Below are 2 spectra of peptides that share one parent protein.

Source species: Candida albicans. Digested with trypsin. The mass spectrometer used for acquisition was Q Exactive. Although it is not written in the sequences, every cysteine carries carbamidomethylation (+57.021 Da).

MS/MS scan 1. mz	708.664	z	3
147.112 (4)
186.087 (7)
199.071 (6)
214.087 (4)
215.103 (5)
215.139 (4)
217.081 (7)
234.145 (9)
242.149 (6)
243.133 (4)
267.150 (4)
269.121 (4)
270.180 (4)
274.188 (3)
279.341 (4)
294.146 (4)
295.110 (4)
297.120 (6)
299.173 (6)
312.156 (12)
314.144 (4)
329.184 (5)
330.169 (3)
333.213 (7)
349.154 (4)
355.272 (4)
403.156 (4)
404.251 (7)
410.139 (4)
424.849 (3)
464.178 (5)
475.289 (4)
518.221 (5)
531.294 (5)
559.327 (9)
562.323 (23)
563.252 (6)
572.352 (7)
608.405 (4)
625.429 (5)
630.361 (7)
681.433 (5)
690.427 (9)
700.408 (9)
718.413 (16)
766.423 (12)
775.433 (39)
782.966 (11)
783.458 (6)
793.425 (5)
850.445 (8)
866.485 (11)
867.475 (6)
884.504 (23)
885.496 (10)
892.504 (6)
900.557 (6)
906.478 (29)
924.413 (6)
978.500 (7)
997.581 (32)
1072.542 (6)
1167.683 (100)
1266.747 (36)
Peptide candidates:
* VDSNFFVDFM[Oxidation]MGGVSAAVSK (confidence 0.98)
Identified fragments: y9 775.433, y10 906.478, y6 562.323, y8 718.413, y2 234.145, y8-H2O 700.408, y3 333.213, y4 404.251, b8 924.413, int. AAV 242.149, b5 563.252, int. DSNF 464.178, int. VSAA 329.184, b2 215.103, int. DFM[Oxidation] 410.139, y1 147.112, int. SNF 349.154, y5 475.289

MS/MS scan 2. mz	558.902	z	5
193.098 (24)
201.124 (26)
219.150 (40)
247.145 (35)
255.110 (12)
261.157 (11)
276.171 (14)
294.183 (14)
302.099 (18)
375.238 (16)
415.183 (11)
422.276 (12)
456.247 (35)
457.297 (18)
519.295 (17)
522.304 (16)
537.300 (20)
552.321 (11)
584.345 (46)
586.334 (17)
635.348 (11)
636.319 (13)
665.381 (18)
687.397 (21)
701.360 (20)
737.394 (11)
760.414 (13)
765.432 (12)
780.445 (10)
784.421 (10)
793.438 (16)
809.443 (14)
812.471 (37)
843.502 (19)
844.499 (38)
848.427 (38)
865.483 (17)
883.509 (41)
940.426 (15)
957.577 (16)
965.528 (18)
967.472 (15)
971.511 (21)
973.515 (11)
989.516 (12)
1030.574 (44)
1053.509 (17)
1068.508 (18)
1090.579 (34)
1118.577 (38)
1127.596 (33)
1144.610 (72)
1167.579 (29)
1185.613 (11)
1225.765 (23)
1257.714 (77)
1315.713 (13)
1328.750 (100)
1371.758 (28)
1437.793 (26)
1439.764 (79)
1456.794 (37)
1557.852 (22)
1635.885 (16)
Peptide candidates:
* GNTANVIRYFPTQALNFAFKDKFK (confidence 0.99)
Identified fragments: y11 1328.750, y12-NH3 1439.764, y10 1257.714, y9 1144.610, y8 1030.574, y7 883.509, b10-H2O 1118.577, y6 812.471, y12 1456.794, b20++ 1127.596, y13 1557.852, b9-H2O 971.511, y4 537.300, y4-H2O 519.295, y7-H2O 865.483, y2 294.183, y2-H2O 276.171, b9 989.516, b3-H2O 255.110, y3 422.276

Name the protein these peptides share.
ADP/ATP translocase (PET9, Q5A516).

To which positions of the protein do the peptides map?
VDSNFFVDFMMGGVSAAVSK (2-21), GNTANVIRYFPTQALNFAFKDKFK (72-95).

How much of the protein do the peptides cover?
Coverage by residue: 44 of 301 (15%).